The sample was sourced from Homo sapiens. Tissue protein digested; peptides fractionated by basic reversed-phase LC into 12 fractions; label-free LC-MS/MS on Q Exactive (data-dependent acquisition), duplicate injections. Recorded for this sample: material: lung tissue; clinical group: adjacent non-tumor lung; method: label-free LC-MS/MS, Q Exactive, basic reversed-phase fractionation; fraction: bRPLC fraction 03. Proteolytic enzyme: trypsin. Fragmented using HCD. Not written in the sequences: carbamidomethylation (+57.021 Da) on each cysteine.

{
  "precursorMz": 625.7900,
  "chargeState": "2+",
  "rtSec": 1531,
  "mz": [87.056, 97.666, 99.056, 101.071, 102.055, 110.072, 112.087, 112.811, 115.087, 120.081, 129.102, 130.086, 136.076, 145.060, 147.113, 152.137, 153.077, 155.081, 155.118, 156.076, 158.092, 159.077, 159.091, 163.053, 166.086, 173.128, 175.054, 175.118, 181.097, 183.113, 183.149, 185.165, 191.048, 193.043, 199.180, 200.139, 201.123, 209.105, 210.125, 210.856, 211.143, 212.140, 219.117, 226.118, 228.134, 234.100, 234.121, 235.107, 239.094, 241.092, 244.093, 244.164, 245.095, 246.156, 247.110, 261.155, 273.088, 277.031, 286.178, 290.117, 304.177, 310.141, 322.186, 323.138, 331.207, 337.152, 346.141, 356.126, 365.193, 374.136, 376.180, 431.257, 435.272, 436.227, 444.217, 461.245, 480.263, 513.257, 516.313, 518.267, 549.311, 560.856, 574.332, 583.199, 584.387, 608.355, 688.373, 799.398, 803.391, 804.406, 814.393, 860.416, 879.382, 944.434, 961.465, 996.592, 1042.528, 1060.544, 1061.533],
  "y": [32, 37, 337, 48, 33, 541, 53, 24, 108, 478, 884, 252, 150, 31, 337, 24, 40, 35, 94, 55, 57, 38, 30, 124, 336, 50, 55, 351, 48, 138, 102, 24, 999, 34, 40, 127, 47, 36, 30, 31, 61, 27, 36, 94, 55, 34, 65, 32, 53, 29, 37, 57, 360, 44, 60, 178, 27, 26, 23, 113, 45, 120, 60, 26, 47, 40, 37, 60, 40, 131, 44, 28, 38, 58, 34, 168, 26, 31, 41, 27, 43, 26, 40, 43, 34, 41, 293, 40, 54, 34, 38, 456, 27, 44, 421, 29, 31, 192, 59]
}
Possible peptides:
#1 (+43.01)-M(+15.99)VTGDNINTAR (probable, 90%)
Chemical formula: C48H83N17O20S | Monoisotopic mass: 1249.5721 Da | Error: -5.3 ppm | Bond coverage: 9 of 10 | Order not shown by the fragments: N8-T9
Peak labels:
mz,ion
175.118,y(1) +R
246.156,y(2) +A
461.245,y(4) +NT
574.332,y(5) +I
688.373,y(6) +N
803.391,y(7) +D
860.416,y(8) +G
961.465,y(9) +T
1060.544,y(10) +V
191.048,b(1) +(+43.01)-M(+15.99)
290.117,b(2) +V
158.092,y(1)-NH3
444.217,y(4)-NH3
944.434,y(9)-NH3
1042.528,y(10)-H2O
226.118,b(2)-CH4SO
163.053,a(1)
87.056,Imm-N
112.087,Imm-R-NH3